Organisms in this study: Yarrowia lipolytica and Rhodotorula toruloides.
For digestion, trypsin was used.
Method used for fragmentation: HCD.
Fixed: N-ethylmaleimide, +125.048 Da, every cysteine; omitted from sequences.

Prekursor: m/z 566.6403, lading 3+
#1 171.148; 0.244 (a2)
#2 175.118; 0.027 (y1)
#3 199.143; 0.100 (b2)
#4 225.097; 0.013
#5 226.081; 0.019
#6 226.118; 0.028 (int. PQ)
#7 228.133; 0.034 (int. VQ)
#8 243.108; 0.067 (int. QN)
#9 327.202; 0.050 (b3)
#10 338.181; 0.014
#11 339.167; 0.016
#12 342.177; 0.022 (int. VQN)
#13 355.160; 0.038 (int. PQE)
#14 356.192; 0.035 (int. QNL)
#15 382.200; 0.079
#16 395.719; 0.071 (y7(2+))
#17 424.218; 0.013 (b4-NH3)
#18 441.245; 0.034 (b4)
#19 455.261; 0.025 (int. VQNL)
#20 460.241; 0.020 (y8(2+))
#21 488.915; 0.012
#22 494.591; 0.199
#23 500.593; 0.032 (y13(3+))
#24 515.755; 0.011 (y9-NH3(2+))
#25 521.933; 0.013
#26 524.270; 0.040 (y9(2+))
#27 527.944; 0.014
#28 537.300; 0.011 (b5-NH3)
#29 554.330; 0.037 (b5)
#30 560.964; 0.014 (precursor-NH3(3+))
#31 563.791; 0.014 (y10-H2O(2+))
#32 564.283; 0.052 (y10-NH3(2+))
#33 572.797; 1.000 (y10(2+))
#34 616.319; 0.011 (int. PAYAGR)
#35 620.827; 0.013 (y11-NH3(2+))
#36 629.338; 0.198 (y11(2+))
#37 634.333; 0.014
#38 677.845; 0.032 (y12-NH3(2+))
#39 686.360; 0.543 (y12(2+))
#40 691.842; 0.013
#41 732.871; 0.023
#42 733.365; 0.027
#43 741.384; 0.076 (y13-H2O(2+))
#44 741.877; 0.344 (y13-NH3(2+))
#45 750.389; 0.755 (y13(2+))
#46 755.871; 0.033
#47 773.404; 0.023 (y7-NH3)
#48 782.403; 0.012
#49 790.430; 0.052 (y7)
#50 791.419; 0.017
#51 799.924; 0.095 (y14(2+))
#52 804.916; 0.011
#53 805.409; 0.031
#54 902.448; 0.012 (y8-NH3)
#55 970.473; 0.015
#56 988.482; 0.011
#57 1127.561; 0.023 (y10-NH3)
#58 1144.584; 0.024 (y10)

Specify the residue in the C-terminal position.
Residue: arginine (R).

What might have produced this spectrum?
VVQNLPQEPAYAGRR
Conf.: secure